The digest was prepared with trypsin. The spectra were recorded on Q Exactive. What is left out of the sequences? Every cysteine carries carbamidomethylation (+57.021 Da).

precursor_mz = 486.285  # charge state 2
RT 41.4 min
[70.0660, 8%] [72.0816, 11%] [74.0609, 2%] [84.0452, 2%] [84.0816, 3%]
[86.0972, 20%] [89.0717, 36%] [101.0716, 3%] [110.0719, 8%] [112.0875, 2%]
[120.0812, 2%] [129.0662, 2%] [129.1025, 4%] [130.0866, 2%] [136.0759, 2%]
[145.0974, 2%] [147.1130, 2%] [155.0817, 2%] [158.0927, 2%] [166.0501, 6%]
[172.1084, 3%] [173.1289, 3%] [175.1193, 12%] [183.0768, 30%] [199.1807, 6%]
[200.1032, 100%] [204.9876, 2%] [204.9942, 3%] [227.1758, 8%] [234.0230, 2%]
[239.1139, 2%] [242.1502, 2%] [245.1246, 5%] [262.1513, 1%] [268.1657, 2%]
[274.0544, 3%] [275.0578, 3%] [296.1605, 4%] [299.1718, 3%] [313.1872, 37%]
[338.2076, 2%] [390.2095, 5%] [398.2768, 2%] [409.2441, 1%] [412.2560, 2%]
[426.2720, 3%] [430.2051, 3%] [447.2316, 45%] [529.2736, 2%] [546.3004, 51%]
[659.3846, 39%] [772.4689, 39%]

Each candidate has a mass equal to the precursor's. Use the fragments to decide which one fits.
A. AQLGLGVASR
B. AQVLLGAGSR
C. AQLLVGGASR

Candidate C: AQLLVGGASR.

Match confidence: high, 99%
Ion assignments: y1 at 175.1193, y2 at 262.1513, y4 at 390.2095, y5 at 447.2316, y6 at 546.3004, y7 at 659.3846, y8 at 772.4689, b2 at 200.1032, b3 at 313.1872, b4 at 426.2720, y1-NH3 at 158.0927, y2-NH3 at 245.1246, y5-NH3 at 430.2051, y6-NH3 at 529.2736, b2-NH3 at 183.0768, b3-NH3 at 296.1605, b4-NH3 at 409.2441, a2 at 172.1084, a4 at 398.2768, internal-GA at 129.0662, internal-LL-CO at 199.1807, internal-LL at 227.1758, internal-QL at 242.1502, imm V at 72.0816, imm Q-NH3 at 84.0452, imm L/I at 86.0972, imm Q at 101.0716, imm R-NH3 at 112.0875